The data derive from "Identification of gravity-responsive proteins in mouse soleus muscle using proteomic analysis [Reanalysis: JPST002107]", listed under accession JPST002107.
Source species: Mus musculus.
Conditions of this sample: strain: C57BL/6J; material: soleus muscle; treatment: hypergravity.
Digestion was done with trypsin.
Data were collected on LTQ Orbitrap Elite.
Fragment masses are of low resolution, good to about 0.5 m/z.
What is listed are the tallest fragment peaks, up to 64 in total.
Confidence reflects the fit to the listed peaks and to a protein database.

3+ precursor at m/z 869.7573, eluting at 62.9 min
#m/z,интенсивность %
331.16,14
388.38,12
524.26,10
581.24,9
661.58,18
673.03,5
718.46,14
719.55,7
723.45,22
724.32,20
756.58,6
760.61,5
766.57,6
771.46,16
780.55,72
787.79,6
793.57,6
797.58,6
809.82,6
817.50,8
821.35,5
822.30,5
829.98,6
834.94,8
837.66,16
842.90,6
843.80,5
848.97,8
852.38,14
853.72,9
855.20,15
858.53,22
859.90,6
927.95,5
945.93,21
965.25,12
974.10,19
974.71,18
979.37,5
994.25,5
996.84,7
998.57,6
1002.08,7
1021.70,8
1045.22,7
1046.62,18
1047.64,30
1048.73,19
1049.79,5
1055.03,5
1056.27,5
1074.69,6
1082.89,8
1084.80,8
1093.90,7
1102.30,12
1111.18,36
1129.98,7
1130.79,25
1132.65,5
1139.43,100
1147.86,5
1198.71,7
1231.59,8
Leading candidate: [Carbamidomethyl]-TVC[Carbamidomethyl]IEKNETLGGTC[Carbamidomethyl]LNVGC[Carbamidomethyl]IPSK (speculative, 25%); alternatively TVC[Carbamidomethyl]IE[Carbamidomethyl]KNETLGGTC[Carbamidomethyl]LNVGC[Carbamidomethyl]IPSK (speculative, 10%); alternatively anything else (fair, 65%)
Same sequence; the site is what is uncertain.
Neutral mass: 2606.250 Da
Marked peaks (best match): 331.16 -> y3 +PSK | 661.58 -> y6 +GC[Carbamidomethyl]I | 853.72 -> y16^2 | 974.71 -> y18^2 +KN | 1132.65 -> b9 | 974.10 -> b17^2 | 1082.89 -> b19^2 +GC[Carbamidomethyl] | 1139.43 -> b20^2 +I | 771.46 -> b6-NH3 | 858.53 -> b15-H2O^2